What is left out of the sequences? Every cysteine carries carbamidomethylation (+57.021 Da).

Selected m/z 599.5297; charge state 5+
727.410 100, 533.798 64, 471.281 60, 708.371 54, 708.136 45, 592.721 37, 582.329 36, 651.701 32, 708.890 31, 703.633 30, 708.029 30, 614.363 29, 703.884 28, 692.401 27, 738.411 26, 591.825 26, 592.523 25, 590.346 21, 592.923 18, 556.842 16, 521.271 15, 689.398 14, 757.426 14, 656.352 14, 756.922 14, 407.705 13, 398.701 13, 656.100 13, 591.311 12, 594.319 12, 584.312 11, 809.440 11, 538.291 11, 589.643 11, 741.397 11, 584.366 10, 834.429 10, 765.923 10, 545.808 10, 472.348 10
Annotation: 472.348 y4; 556.842 y11^2; 614.363 y12^2 +D; 692.401 y14^2 +GV; 756.922 y15^2 +E; 651.701 y19^3; 689.398 y20^3 +I; 727.410 y21^3 +N; 584.312 b5; 407.705 b7^2 +TE; 521.271 b9^2 +NI; 656.352 b11^2 +NR; 741.397 b13^2 +GI; 834.429 b15^2 +EG; 589.643 b16^3 +V; 398.701 b7-H2O^2; 757.426 y15^2 iso1
ID: ARQVETENINRGIEGVDARGVDAALKVL
ID confidence: good
Molecular formula: C126H217N41O43 | Monoisotopic mass: 2992.6054 Da | Matched intensity: 36% | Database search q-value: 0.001 | Protein's organism: Chlamydomonas reinhardtii | Observed mass: 2992.612 Da

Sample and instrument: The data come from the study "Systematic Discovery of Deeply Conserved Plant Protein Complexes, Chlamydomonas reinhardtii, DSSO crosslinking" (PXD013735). The sample is from Chlamydomonas reinhardtii. Conditions of this sample: run type: fraction series; strain: UTEX 90; material: whole-cell native extract; treatment: DSSO crosslinking (0.5 mM, 1 hour); extract: size exclusion chromatography fraction of native extract; fraction: SEC fraction 15. The peptides come from proteins digested with chymotrypsin. Instrument and fragmentation method: Orbitrap Fusion Lumos, CID.